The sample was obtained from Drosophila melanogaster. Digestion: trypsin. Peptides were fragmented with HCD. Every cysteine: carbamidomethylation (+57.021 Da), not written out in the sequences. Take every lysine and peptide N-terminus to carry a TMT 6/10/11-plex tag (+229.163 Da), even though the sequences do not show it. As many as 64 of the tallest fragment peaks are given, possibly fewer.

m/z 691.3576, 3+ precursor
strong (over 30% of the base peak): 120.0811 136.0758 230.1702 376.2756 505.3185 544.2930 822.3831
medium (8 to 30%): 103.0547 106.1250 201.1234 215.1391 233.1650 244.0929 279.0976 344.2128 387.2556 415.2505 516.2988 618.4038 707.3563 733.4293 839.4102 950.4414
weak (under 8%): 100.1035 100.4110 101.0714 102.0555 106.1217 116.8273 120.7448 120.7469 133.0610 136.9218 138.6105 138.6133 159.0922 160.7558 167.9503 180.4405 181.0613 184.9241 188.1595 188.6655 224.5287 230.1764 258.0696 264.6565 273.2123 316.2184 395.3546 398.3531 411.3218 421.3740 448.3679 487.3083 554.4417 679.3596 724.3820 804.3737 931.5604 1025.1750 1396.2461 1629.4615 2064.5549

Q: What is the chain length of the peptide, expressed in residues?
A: Number of residues: 13.

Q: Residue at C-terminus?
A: Lysine (K).

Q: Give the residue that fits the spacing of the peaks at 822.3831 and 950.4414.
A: The gap is 128.0583, which matches glutamine (Q), residue mass 128.0586.

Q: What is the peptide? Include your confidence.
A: NAEYDQFLEDIQ(deam)K - 99%

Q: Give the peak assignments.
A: 376.28 [y1], 505.32 [y2], 618.40 [y3], 733.43 [y4], 344.21 [b1], 415.25 [b2], 544.29 [b3], 707.36 [b4], 822.38 [b5], 950.44 [b6], 487.31 [y2-H2O], 804.37 [b5-H2O], 316.22 [a1], 387.26 [a2], 516.30 [a3], 679.36 [a4], 244.09 [int(DQ)], 279.10 [int(YD)], 101.07 [immonium Q], 102.06 [immonium E], 120.08 [immonium F], 136.08 [immonium Y], 230.17 [cleaved tag]

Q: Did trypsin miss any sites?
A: No, none.

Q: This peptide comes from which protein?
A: Cofilin/actin-depolymerizing factor homolog (tsr, P45594), residues 46 to 58.

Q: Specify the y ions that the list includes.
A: y1, y2, y3 and y4.

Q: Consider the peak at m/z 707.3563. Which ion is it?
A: The ion b4 gives the peak at m/z 707.3563; it corresponds to the first 4 residues (NAEY), charge 1+.